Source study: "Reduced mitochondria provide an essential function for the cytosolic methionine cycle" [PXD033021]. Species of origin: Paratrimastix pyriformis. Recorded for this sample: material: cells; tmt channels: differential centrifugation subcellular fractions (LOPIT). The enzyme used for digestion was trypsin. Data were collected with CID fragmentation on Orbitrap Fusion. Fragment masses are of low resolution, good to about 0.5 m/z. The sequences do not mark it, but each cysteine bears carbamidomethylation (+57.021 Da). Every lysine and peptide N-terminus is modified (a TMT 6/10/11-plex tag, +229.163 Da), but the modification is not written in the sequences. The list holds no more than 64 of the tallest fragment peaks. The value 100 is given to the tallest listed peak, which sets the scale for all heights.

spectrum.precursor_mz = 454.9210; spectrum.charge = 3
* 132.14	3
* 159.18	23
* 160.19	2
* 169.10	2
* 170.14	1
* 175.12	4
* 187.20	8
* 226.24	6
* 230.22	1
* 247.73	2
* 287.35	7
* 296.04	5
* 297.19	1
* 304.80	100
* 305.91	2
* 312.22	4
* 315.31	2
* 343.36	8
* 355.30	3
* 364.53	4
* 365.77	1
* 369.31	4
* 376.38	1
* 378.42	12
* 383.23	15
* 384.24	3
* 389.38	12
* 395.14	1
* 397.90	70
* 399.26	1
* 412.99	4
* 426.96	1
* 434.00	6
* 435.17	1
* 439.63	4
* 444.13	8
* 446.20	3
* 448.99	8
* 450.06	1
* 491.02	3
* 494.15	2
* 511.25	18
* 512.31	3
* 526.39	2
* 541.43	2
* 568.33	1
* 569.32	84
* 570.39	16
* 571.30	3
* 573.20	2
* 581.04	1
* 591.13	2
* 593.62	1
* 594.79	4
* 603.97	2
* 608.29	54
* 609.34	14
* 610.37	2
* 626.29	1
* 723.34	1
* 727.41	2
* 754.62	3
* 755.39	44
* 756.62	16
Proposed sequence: LPEWPQAHR
Certainty: very high
PTMs: only the fixed ones; Precursor error: +0.3 ppm; Intensity explained: 78%; Backbone bonds with an ion: 7 of 8; From protein: Nucleolar complex-associated protein 3 (PAPYR_877, A0ABQ8UT17); Taxon: Paratrimastix pyriformis; Precursor neutral mass: 1361.741 Da; Residues whose order the peaks leave open: P2-E3
Assignments: y1 at 175.12; y2 at 312.22; y3 at 383.23; y4 at 511.25; y5 at 608.29; y5++ at 304.80; y6++ at 397.90; b1 at 343.36; b3 at 569.32; b4 at 755.39; b4++ at 378.42; b8++ at 594.79; y6-NH3++ at 389.38; a1 at 315.31; imm W at 159.18; y3 M+1 at 384.24; y4 M+1 at 512.31; b3 M+1 at 570.39; y5 M+1 at 609.34